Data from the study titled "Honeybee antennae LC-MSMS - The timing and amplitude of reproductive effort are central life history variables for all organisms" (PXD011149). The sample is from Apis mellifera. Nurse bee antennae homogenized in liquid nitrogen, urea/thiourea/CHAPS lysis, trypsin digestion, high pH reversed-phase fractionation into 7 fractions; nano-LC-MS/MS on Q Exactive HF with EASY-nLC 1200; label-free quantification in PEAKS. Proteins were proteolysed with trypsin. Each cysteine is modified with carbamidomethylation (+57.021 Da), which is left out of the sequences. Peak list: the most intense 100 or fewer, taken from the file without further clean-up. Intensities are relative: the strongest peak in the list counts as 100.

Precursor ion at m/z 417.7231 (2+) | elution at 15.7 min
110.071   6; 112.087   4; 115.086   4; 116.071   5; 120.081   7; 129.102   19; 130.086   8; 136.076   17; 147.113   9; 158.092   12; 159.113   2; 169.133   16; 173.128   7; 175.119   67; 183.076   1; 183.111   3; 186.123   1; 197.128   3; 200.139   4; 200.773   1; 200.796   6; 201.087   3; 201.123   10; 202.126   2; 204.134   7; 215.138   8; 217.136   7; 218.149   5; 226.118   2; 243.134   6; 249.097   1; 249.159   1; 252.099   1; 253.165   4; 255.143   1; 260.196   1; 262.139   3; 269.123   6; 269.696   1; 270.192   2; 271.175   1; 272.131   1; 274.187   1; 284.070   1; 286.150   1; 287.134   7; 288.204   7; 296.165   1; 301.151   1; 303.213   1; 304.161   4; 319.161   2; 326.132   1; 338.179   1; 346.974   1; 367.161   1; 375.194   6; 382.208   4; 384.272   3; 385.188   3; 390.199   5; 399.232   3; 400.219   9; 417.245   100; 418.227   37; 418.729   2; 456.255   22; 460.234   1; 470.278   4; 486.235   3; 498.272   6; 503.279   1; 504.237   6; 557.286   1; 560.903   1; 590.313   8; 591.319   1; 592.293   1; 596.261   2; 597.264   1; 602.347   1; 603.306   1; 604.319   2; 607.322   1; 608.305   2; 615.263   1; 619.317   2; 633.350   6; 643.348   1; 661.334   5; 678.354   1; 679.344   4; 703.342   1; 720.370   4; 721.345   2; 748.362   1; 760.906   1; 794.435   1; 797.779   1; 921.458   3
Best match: LMSIADGK, high
Modified residues: none
Calculated monoisotopic mass: 833.4317 Da
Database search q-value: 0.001
Source protein: Serine/arginine repetitive matrix protein 1 (LOC725155, A0A7M7MQA5)
Taxon: Apis mellifera
Neutral mass: 833.432 Da
Explained peaks: 129.102 is y1-H2O | 130.086 is y1-NH3 | 147.113 is y1 | 186.123 is y2-H2O | 204.134 is y2 | 217.136 is a2 | 301.151 is y3-H2O | 319.161 is y3 | 390.199 is y4 | 498.272 is b5-H2O | 503.279 is y5 | 590.313 is y6 | 591.319 is y6+i | 703.342 is y7-H2O | 721.345 is y7
Likely co-fragmented peptide: LRADYEEAER/3 at m/z 417.87, with 175.119 is y1 | 270.192 is b2 | 304.161 is y2 | 456.255 is b4 | 504.237 is y4 | 619.317 is b5 | 748.362 is b6